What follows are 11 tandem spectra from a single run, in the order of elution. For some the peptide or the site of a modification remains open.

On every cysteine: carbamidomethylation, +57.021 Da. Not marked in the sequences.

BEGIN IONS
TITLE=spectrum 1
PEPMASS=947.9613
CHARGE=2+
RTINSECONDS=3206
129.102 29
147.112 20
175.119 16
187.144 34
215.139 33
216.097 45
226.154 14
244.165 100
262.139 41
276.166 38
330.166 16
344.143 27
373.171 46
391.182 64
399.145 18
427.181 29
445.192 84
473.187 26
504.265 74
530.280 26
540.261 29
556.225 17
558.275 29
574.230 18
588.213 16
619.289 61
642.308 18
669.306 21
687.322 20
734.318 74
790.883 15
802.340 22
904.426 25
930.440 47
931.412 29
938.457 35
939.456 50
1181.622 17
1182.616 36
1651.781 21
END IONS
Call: SQVGPEDPKSQVGPEDPK as its M+1 isotope
Match probability: 50%
Alternative assignments: SQVGPEDPKSQ[Deamidated]VGPEDPK - 25%
Either deamidation, or the instrument picked a heavier isotope.
Peak identities for the first candidate: 147.112 is y1, 244.165 is y2, 642.308 is y6, 1181.622 is y11, 216.097 is b2, 938.457 is b9, 129.102 is y1-H2O, 226.154 is y2-H2O, 939.456 is b9 isotope, 1182.616 is y11 isotope

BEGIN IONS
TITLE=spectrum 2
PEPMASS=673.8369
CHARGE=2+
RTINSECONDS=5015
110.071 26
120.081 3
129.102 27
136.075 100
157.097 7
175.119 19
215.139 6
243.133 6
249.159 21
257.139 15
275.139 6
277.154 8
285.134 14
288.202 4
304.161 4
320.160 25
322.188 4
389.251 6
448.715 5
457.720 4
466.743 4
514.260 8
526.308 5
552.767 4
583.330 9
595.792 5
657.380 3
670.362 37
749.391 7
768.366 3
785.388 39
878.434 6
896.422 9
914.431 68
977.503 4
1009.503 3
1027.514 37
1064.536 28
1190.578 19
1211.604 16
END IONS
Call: GVYLEDSGHTLR
Match probability: 99%
Calculated mass: 1345.6626 Da | Bond coverage: 10 of 11 | Organism: Mus musculus | Order not fixed by the main ion series: G1-V2
Peak identities: 175.119 is y1, 288.202 is y2, 389.251 is y3, 526.308 is y4, 583.330 is y5, 670.362 is y6, 785.388 is y7, 914.431 is y8, 457.720 is y8 2+, 1027.514 is y9, 514.260 is y9 2+, 1190.578 is y10, 595.792 is y10 2+, 157.097 is b2, 320.160 is b3, 768.366 is y7-NH3, 896.422 is y8-H2O, 448.715 is y8-H2O 2+, 1009.503 is y9-H2O, 129.102 is a2, 215.139 is int TL, 243.133 is int LE, 249.159 is int YL-CO, 277.154 is int YL, 110.071 is immonium H, 136.075 is immonium Y

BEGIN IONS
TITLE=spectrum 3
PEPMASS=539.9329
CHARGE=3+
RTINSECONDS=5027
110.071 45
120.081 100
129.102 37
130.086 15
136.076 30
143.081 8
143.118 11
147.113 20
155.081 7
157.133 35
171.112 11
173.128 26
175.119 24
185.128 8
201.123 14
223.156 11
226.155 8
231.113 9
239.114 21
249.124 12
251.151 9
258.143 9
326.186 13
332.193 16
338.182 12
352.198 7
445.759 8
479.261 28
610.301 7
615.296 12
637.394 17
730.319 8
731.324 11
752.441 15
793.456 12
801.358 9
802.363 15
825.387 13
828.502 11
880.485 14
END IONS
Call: AITHLN[Ammonia-loss]NNFMFGQK
Match probability: 15%
Alternative assignments: AITHLNN[Ammonia-loss]NFMFGQK - 15%; AITHLNNN[Ammonia-loss]FMFGQK - 10%
The peaks do not settle the modification site.
Peak identities for the first candidate: 147.113 is y1, 332.193 is y3, 479.261 is y4, 610.301 is y5, 185.128 is b2, 129.102 is y1-H2O, 130.086 is y1-NH3, 258.143 is y2-NH3, 157.133 is a2, 223.156 is int HL-CO, 239.114 is int TH, 251.151 is int HL, 352.198 is int ITH, 110.071 is immonium H, 120.081 is immonium F

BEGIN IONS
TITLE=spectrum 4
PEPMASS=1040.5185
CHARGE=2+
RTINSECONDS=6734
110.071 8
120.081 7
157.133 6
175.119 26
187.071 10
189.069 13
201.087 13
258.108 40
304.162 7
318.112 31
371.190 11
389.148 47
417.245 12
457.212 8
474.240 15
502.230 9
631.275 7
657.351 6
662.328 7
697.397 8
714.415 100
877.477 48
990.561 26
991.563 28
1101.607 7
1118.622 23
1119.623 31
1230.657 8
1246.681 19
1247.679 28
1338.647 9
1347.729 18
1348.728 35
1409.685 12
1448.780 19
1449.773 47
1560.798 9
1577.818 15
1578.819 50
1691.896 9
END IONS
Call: MGEAIETTQQLYPSLLER as its M+1 isotope
Match probability: 45%
Alternative assignments: MGEAIETTQ[Deamidated]QLYPSLLER - 30%
Peak identities for the first candidate: 175.119 is y1, 304.162 is y2, 417.245 is y3, 714.415 is y6, 877.477 is y7, 990.561 is y8, 1118.622 is y9, 1246.681 is y10, 1347.729 is y11, 1448.780 is y12, 1577.818 is y13, 189.069 is b2, 318.112 is b3, 389.148 is b4, 502.230 is b5, 631.275 is b6, 1560.798 is y13-NH3, 474.240 is a5, 187.071 is int GE, 201.087 is int EA, 258.108 is int GEA, 371.190 is int GEAI, 991.563 is y8 isotope, 1119.623 is y9 isotope, 1247.679 is y10 isotope, 1348.728 is y11 isotope, 1449.773 is y12 isotope, 1578.819 is y13 isotope

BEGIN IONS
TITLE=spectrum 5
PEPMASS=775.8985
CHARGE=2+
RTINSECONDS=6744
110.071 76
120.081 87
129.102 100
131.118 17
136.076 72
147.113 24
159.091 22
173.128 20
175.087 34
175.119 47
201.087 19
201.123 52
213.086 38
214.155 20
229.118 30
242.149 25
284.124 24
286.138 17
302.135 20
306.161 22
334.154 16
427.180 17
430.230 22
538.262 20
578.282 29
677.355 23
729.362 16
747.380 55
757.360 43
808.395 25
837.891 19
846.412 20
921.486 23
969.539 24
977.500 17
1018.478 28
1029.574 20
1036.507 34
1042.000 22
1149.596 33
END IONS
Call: AETVLDLMVTSSQR as its M+1 isotope
Match probability: 99%
Calculated mass: 1548.7818 Da | Bond coverage: 9 of 13 | Organism: Mus musculus | Order not fixed by the main ion series: A1-E2, T10-Q13
Peak identities: 175.119 is y1, 578.282 is y5, 677.355 is y6, 808.395 is y7, 921.486 is y8, 1036.507 is y9, 1149.596 is y10, 201.087 is b2, 302.135 is b3, 284.124 is b3-H2O

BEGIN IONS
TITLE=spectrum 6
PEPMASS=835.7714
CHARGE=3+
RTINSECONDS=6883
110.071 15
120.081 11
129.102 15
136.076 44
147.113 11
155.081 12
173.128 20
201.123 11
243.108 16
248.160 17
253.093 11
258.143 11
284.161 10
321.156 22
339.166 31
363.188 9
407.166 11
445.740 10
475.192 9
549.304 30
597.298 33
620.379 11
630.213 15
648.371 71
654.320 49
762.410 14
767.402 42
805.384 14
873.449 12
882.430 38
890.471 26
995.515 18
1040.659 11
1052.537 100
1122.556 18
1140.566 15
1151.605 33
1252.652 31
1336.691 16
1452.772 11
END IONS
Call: PGPSPLVNQYSLTVGLDLGPHDTK
Match probability: 99%
Calculated mass: 2504.2911 Da | Bond coverage: 19 of 23 | Organism: Mus musculus | Order not fixed by the main ion series: P1-G2, P3-S4, P5-L6, P20-H21
Peak identities: 147.113 is y1, 248.160 is y2, 363.188 is y3, 597.298 is y5, 654.320 is y6, 767.402 is y7, 882.430 is y8, 995.515 is y9, 1052.537 is y10, 1151.605 is y11, 1252.652 is y12, 1452.772 is y14, 155.081 is b2, 339.166 is b4, 549.304 is b6, 648.371 is b7, 762.410 is b8, 890.471 is b9, 1140.566 is b11, 129.102 is y1-H2O, 321.156 is b4-H2O, 873.449 is b9-NH3, 1122.556 is b11-H2O, 1336.691 is b13-H2O, 620.379 is a7, 173.128 is int SL-CO, 201.123 is int SL, 243.108 is int NQ, 253.093 is int HD, 258.143 is int TVG, 407.166 is int GPHD, 110.071 is immonium H, 136.076 is immonium Y

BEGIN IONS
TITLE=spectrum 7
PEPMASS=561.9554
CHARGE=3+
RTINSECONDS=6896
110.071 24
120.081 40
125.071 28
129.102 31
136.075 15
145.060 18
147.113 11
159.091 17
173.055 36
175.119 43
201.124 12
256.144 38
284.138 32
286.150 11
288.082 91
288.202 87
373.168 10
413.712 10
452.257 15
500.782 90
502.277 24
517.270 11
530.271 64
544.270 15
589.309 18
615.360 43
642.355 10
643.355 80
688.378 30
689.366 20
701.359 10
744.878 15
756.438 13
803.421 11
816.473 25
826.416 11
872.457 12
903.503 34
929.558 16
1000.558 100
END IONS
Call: N[Deamidated]GDLPWPPLRNEFK
Match probability: 90%
Calculated mass: 1682.8417 Da | Bond coverage: 5 of 13 | Organism: Mus musculus | Order not fixed by the main ion series: N1-G2, L4-W6, P8-F13
Peak identities: 147.113 is y1, 903.503 is y7, 452.257 is y7 2+, 1000.558 is y8, 500.782 is y8 2+, 173.055 is b2, 288.082 is b3, 129.102 is y1-H2O, 145.060 is a2, 120.081 is immonium F, 159.091 is immonium W

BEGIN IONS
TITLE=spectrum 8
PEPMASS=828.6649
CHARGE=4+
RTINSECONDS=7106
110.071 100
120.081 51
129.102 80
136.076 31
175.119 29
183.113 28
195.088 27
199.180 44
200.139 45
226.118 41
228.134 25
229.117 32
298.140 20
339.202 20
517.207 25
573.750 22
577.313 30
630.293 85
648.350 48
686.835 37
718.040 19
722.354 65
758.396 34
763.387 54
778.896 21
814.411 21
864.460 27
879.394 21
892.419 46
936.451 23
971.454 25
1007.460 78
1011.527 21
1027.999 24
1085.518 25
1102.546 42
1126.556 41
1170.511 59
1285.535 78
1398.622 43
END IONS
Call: QVVEEPSPQLPADKFSADFVDFTSQCLKK as its M+1 isotope
Match probability: 60%
Peak identities: 864.460 is y7, 1011.527 is y8, 1126.556 is y9, 1102.546 is y19 2+, 228.134 is b2, 129.102 is y1-H2O, 200.139 is a2, 120.081 is immonium F

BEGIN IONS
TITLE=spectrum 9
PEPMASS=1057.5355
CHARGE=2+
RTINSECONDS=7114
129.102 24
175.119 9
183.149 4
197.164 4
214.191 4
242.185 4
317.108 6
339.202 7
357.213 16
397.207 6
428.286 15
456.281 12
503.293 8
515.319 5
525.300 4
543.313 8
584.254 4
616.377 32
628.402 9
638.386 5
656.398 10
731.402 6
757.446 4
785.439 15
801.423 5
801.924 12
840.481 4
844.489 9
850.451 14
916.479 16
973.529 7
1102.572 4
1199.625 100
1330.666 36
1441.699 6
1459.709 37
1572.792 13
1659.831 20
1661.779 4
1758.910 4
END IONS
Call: no peptide assigned

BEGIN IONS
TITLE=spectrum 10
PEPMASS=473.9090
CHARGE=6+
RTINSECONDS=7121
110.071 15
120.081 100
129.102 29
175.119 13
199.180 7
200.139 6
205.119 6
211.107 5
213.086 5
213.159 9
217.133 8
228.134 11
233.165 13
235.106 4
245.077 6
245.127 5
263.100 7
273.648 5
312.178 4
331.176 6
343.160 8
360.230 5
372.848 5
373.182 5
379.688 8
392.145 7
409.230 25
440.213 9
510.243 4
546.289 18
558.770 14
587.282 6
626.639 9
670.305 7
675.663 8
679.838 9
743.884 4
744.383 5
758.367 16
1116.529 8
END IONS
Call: NLDPFLLFDEFKGGKPGGFPDHPHR as its M+1 isotope
Match probability: 99%
Calculated mass: 2836.4085 Da | Bond coverage: 15 of 24 | Order not fixed by the main ion series: N1-L2, D9-F11, G13-K15, G17-F19, P20-D21
Peak identities: 175.119 is y1, 312.178 is y2, 409.230 is y3, 205.119 is y3 2+, 546.289 is y4, 273.648 is y4 2+, 758.367 is y6, 379.688 is y6 2+, 510.243 is y9 2+, 1116.529 is y10, 558.770 is y10 2+, 372.848 is y10 3+, 679.838 is y13 2+, 743.884 is y14 2+, 626.639 is y17 3+, 675.663 is y18 3+, 228.134 is b2, 343.160 is b3, 440.213 is b4, 587.282 is b5, 211.107 is b2-NH3, 200.139 is a2, 213.086 is int DP, 217.133 is int PF-CO, 235.106 is int FD-CO, 245.077 is int DE, 245.127 is int PF, 263.100 is int FD, 392.145 is int FDE, 110.071 is immonium H, 120.081 is immonium F, 373.182 is y10 3+ isotope, 744.383 is y14 2+ isotope

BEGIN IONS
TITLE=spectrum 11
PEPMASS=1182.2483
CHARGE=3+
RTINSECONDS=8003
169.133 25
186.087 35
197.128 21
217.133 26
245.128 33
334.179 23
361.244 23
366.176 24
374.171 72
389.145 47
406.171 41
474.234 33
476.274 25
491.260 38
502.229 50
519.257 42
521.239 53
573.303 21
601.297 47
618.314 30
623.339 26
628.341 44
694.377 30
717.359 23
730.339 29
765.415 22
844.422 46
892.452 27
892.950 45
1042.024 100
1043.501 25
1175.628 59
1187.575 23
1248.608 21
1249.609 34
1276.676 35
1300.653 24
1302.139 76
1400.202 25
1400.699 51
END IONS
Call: unidentified

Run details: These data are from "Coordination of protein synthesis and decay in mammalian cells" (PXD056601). Biological source: Mus musculus. The digesting enzyme was trypsin. Data were collected with HCD fragmentation on Orbitrap Exploris 480.